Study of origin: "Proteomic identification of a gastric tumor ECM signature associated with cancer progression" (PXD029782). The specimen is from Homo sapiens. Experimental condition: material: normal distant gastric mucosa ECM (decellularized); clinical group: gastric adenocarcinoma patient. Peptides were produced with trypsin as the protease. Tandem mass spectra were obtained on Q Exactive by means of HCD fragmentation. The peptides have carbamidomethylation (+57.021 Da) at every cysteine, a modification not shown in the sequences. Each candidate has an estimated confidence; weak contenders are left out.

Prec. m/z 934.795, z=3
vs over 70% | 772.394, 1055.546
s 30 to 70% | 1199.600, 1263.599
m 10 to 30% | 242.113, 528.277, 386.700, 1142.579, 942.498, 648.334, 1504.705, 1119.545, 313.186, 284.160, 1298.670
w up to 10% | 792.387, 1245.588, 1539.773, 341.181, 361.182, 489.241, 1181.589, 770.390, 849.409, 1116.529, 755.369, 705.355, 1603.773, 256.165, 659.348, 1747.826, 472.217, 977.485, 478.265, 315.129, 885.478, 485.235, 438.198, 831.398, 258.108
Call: GSP(ox)GPP(ox)GPIGPP(ox)GFP(ox)GAVGSP(ox)GLP(ox)GLQGER
Confidence: toss-up, 60%
Neutral mass: 2801.363 Da
Fragment matches:
361.182 → y3
489.241 → y4
659.348 → y6
772.394 → y7
386.700 → y7^2+
885.478 → y8
942.498 → y9
1055.546 → y10
528.277 → y10^2+
1142.579 → y11
1199.600 → y12
1298.670 → y13
1539.773 → y16
770.390 → y16^2+
977.485 → y20^2+
258.108 → b3
315.129 → b4
792.387 → b9
849.409 → b10
1116.529 → b13
1263.599 → b14
1504.705 → b17
1603.773 → b18
1747.826 → b20
472.217 → y4-NH3
755.369 → y7-NH3
1181.589 → y12-H2O
705.355 → y15-NH3^2+
831.398 → b10-H2O
1245.588 → b14-H2O
242.113 → int P(ox)GA
284.160 → int P(ox)GL
341.181 → int P(ox)GAV
438.198 → int P(ox)GPP(ox)G
478.265 → int PP(ox)GPI
485.235 → int P(ox)GAVGS